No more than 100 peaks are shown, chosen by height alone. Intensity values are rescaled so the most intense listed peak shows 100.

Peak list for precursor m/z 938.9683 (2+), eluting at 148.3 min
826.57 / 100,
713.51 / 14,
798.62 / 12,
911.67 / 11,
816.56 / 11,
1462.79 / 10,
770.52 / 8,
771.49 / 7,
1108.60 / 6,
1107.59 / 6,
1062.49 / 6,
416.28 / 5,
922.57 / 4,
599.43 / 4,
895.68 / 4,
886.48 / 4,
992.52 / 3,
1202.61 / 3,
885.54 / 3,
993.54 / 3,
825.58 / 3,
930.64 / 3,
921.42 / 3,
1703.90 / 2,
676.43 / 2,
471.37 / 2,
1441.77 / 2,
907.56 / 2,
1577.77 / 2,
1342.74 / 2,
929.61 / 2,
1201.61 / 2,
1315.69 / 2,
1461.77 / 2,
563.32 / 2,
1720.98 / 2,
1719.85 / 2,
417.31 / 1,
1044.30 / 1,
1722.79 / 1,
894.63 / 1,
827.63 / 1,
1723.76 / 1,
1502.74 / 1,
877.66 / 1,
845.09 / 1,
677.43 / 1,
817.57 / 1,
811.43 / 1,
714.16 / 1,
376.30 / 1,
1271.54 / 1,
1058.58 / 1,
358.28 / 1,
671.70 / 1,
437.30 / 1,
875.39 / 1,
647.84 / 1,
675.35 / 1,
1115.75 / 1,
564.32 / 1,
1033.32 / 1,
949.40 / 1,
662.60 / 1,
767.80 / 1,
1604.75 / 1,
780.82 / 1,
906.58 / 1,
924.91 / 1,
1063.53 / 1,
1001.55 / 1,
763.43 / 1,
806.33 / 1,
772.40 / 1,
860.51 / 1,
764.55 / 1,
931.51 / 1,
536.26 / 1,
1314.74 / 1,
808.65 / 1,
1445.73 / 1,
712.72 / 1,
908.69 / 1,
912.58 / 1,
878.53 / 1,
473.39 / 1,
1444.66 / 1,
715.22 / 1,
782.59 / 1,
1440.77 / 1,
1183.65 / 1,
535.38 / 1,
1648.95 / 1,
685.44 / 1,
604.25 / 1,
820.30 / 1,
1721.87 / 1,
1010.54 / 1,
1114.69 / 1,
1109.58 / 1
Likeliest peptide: [TMT6plex]-ADFLSNDDYAVYVR, strong
Modifications: a TMT 6/10/11-plex tag on the N-terminus | Mass error: +0.8 ppm | Matched intensity: 10% | Backbone bonds with an ion: 4 of 13 | Protein match: E3 ubiquitin-protein ligase HERC2 (HERC2, O95714) | Protein positions: 2555-2568 | Taxon: Homo sapiens | Measured neutral mass: 1875.922 Da
Peaks accounted for: 416.28 b(2), 417.31 b(2) 13C, 676.43 b(4), 677.43 b(4) 13C, 770.52 y(6), 885.54 y(7), 992.52 b(7), 1107.59 b(8)

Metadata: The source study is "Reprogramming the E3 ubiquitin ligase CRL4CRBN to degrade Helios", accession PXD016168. The specimen is from Homo sapiens. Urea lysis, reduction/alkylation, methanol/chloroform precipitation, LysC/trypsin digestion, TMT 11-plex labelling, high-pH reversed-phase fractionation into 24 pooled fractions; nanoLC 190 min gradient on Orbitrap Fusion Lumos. The sample: run type: fraction series; strain: Jurkat; material: cells; health: T-cell acute lymphoblastic leukemia cell line; time: 4 hours; tmt channels: vehicle (DMSO) x3, ALV1 1 µM, ALV2 1 µM; fraction: 14. The digest was prepared with trypsin. These are CID spectra acquired on Orbitrap Fusion Lumos. The fragment scans are low resolution (about ±0.5 m/z).